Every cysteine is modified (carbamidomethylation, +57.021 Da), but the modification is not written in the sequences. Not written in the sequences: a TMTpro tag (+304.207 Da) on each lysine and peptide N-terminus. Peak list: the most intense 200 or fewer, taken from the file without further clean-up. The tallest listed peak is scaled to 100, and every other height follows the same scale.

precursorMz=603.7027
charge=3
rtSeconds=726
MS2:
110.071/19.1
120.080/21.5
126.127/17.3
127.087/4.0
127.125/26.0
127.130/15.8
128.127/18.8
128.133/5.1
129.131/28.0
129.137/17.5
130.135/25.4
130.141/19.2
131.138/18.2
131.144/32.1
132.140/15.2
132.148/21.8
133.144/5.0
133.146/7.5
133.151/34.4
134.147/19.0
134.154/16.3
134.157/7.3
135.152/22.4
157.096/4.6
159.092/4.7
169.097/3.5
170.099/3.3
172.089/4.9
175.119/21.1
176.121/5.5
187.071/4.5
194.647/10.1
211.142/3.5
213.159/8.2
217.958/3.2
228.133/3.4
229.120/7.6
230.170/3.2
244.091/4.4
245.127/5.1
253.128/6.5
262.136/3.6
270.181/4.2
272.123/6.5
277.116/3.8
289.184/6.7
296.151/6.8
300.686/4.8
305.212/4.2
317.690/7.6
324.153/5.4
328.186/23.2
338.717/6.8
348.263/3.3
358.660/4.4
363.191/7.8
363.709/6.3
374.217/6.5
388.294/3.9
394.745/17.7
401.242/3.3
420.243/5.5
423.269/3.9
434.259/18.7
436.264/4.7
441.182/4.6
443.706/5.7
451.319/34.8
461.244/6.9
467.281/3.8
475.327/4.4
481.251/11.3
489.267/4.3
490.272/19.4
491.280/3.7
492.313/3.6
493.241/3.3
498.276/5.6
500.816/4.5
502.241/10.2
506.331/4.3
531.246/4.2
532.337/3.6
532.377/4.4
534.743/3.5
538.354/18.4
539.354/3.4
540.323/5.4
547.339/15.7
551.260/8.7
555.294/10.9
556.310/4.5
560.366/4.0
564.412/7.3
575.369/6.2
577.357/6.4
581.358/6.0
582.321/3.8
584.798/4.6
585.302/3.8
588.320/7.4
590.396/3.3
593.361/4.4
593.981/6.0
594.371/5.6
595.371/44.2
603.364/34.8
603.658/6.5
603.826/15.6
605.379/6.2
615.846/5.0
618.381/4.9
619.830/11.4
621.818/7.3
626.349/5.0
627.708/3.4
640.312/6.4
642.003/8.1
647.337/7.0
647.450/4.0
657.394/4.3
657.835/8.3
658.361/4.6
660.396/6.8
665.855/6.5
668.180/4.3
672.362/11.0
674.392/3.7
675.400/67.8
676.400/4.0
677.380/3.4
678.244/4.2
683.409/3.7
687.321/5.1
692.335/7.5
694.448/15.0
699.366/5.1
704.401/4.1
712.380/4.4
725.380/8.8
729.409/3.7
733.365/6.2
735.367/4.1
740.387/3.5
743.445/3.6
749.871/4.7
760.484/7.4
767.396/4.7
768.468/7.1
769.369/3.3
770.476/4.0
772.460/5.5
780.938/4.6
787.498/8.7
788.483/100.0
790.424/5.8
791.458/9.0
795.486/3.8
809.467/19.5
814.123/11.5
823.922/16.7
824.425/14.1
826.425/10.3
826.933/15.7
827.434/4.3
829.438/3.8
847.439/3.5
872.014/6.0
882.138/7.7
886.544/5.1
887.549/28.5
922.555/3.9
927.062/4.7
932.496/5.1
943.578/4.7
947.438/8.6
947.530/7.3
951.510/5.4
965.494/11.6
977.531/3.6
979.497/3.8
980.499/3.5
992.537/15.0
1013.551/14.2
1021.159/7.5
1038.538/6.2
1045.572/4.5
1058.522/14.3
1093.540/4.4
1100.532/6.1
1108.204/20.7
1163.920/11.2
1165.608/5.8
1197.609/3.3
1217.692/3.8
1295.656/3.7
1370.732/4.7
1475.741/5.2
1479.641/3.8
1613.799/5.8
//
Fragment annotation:
451.319 y1
538.354 y2
595.371 y3
694.448 y4
809.467 y5
922.555 y6
434.259 b1
547.339 b2
618.381 b3
675.400 b4
788.483 b5
887.549 b6
577.357 y3-H2O
289.184 y3-H2O^2
338.717 y4-H2O^2
791.458 y5-H2O
657.394 b4-H2O
770.476 b5-H2O
760.484 a5
270.181 int GIV
272.123 int DVG
328.186 int VLD
305.212 intact tag
126.127 reporter
127.125 reporter
127.130 reporter
128.127 reporter
128.133 reporter
129.131 reporter
129.137 reporter
130.135 reporter
130.141 reporter
131.138 reporter
131.144 reporter
132.140 reporter
132.148 reporter
133.144 reporter
133.146 reporter
133.151 reporter
134.147 reporter
134.154 reporter
134.157 reporter
135.152 reporter
539.354 y2 iso1
676.400 b4 iso1
Rank 1: EIAGIVLDVGSK
Confidence: 99%
PTMs: only the fixed ones
Explained intensity: 45%
Bond coverage: 11 of 11
From protein: Quinone oxidoreductase-like protein 1 (CRYZL1, O95825)
Taxon: Homo sapiens
Precursor neutral mass: 1808.086 Da

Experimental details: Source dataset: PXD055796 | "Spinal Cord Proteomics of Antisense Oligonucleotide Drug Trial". The sample derives from Homo sapiens. Recorded for this sample: run type: fraction series; material: spinal cord tissue; extract: high-pH reversed-phase peptide fraction; fraction: 05. Cleaved with trypsin. The instrument in this experiment was Orbitrap Astral; ions were fragmented by HCD.